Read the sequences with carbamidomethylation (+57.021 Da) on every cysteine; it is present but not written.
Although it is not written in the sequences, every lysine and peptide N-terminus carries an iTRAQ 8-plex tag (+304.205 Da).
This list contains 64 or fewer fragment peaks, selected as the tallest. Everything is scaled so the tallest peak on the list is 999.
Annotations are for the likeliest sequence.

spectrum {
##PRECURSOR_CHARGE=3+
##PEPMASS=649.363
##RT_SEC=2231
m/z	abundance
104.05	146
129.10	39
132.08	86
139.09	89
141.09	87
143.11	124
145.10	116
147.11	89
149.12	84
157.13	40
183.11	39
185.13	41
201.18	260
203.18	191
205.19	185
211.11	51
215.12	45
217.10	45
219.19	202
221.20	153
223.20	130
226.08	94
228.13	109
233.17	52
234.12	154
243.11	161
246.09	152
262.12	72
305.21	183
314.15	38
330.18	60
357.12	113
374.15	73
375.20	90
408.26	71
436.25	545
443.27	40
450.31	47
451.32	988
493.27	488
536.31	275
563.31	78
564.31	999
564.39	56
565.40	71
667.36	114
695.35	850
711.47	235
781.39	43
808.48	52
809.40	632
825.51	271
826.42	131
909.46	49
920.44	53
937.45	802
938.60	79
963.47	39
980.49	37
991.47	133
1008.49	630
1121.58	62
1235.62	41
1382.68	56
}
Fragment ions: 451.32 = y1, 711.47 = y3, 825.51 = y4, 938.60 = y5, 436.25 = b1, 493.27 = b2, 564.31 = b3, 695.35 = b4, 809.40 = b5, 937.45 = b6, 1008.49 = b7, 1121.58 = b8, 1235.62 = b9, 1382.68 = b10, 808.48 = y4-NH3, 920.44 = b6-NH3, 991.47 = b7-NH3, 408.26 = a1, 536.31 = a3, 667.36 = a4, 909.46 = a6, 980.49 = a7, 157.13 = int. AL-CO, 185.13 = int. AL, 228.13 = int. LN, 234.12 = int. NF-CO, 243.11 = int. NQ, 246.09 = int. MN, 262.12 = int. NF, 374.15 = int. MNQ, 375.20 = int. LNF, 104.05 = imm(M), 305.21 = whole tag
Top candidate: MGAMNQALNFIK
Confidence in the match: 99%
Lower-ranked matches: none
Formula: C72[13C]14H144N22[15N]2O22S2; Theoretical neutral mass: 1945.0739 Da; Backbone bonds with an ion: 11 of 11; Protein match: Villin-1 (VIL1, A0ABI7YPH3); Residues: 309-320; Protein's organism: Felis catus; Observed mass: 1945.067 Da

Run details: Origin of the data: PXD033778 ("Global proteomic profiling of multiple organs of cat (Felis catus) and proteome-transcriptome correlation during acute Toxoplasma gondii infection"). Derived from Felis catus. Proteins were cut into peptides with trypsin. MS used: TripleTOF 5600.